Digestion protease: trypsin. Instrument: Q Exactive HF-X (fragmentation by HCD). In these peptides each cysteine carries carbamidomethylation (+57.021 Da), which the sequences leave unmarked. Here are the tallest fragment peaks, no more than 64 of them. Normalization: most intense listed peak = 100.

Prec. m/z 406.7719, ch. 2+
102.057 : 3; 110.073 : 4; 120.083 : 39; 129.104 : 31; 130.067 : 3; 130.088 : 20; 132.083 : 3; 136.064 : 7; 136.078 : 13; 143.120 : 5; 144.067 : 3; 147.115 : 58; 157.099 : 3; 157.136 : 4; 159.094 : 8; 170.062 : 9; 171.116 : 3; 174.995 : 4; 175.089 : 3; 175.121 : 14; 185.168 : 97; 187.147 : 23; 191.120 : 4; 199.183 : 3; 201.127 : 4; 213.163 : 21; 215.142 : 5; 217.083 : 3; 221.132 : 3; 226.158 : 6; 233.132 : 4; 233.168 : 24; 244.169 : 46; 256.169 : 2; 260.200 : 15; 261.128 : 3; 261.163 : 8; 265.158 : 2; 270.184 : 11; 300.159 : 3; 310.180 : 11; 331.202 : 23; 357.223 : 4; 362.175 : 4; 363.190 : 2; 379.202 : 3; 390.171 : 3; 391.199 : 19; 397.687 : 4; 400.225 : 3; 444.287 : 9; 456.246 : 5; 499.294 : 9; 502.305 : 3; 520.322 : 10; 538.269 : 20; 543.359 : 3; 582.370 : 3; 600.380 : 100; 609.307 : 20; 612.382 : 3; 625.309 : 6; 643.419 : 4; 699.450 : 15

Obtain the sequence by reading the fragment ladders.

The precursor is at m/z 406.7719, its charge is 2+, and its neutral mass is 811.529 Da.

y ladder, read from the C-terminal end, beginning with water plus a proton (19.018):
y1 147.115: +128.097 = K
y2 244.169: +97.054 = P
y3 331.202: +87.033 = S
y4 444.287: +113.085 = L/I
y5 543.359: +99.072 = V
y6 600.380: +57.021 = G
y7 699.450: +99.070 = V
Subtracting the last y ion from MH+: 113.09 = L/I

b series, N-terminal residue first, counted from a proton (1.007):
b2 213.163: +212.156 = a gap (could be L/I + V, in either order)
b3 270.184: +57.021 = G

We match the spectrum to LVGVISPK, calculated mass 811.517 Da. Telling L from I takes more than these masses.

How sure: 99%
Marked peaks: 129.104 y1-H2O, 130.088 y1-NH3, 147.115 y1, 157.099 internal VG, 185.168 a2, 201.127 internal IS, 213.163 b2, 226.158 y2-H2O, 244.169 y2, 256.169 internal VGV, 270.184 b3, 331.202 y3, 444.287 y4, 543.359 y5, 582.370 y6-H2O, 600.380 y6, 699.450 y7